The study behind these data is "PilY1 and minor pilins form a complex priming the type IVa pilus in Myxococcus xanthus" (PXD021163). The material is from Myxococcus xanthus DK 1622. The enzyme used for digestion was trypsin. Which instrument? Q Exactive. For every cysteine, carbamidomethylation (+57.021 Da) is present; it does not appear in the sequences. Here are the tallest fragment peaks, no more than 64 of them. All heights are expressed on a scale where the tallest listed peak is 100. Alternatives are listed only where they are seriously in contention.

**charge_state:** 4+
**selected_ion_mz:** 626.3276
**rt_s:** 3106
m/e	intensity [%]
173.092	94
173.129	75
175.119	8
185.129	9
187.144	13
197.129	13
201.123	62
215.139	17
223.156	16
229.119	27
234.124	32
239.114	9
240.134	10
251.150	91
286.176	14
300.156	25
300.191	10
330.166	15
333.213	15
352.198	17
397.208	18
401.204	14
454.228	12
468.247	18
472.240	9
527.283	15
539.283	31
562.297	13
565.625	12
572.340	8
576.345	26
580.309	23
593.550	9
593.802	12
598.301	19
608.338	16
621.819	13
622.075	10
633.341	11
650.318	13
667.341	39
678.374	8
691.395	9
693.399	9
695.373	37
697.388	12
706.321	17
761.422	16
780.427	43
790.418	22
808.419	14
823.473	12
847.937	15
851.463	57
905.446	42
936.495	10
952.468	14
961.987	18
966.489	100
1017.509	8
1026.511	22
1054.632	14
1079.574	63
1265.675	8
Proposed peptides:
1) IHTVELN(+0.98)DGEKAELEKSFQSVK 0.90
Modified residues: deamidation on N7; Precursor mass error: +6.5 ppm; Explained intensity: 37%; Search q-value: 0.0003; Protein match: Malate dehydrogenase (mdh, Q6ZZC6); Position in protein: 285-306; Taxon: Myxococcus xanthus; Precursor neutral mass: 2501.281 Da; Residues the ladder does not order: I1-H2, G9-E10, A12-E15, F18-Q19, S20-K22
Annotation: 333.213 is y3 +SVK | 608.338 is y5 +FQ | 695.373 is y6 +S | 823.473 is y7 +K | 1265.675 is y11 | 633.341 is y11^2 | 697.388 is y12^2 +K | 790.418 is y14^2 +GE | 527.283 is y14^3 | 847.937 is y15^2 +D | 565.625 is y15^3 | 905.446 is y16^2 +N(+0.98) | 961.987 is y17^2 +L | 1026.511 is y18^2 +E | 251.150 is b2 +IH | 352.198 is b3 +T | 580.309 is b5 +VE | 693.399 is b6 +L | 808.419 is b7 +N(+0.98) | 468.247 is y8-17^2 | 1017.509 is y18-18^2 | 562.297 is b5-18 | 223.156 is a2 | 780.427 is a7 | 621.819 is precursor-18^4 | 330.166 is int TVE | 622.075 is precursor-18^4 13C